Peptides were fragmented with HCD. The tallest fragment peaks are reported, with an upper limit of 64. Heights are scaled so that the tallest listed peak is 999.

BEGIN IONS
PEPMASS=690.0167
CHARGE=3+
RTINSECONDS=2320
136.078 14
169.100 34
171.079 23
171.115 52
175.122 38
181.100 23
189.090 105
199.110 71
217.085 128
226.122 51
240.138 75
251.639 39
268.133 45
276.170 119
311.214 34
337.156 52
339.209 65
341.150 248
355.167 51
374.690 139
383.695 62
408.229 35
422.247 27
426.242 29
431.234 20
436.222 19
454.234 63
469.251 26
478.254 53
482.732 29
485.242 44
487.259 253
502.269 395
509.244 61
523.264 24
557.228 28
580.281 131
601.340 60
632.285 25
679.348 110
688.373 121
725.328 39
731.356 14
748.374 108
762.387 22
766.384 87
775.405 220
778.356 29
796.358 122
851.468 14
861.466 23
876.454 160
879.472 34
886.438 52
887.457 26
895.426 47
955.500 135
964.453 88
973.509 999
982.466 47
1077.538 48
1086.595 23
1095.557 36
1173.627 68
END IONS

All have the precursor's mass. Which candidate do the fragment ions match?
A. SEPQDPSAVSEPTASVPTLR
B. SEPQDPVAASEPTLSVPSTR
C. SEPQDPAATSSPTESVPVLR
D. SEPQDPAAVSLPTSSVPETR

Which one? D, SEPQDPAAVSLPTSSVPETR. Matches (b and y ions) = 3 for A, 8 for B, 4 for C and 17 for D.

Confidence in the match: almost certain
Labelled peaks: internal-PA (169.10), internal-AV (171.12), y1+ (175.12), internal-PT-H2O (181.10), a2+ (189.09), internal-PT (199.11), b2+ (217.09), internal-PQ (226.12), internal-PAA (240.14), y4++ (251.64), y2+ (276.17), internal-EPQ-H2O (337.16), internal-PAAV (339.21), internal-PQD (341.15), internal-EPQ (355.17), internal-PAAVS (426.24), y9-H2O++ (478.25), y4-NH3+ (485.24), y9++ (487.26), y4+ (502.27), internal-PQDPA (509.24), b5+ (557.23), internal-PQDPAA (580.28), y5+ (601.34), y6+ (688.37), b7+ (725.33), y7+ (775.41), b8+ (796.36), y8+ (876.45), b9+ (895.43), y9-H2O+ (955.50), b10-H2O+ (964.45), y9+ (973.51), b10+ (982.47), b11-H2O+ (1077.54), y10+ (1086.60), b11+ (1095.56), y11+ (1173.63)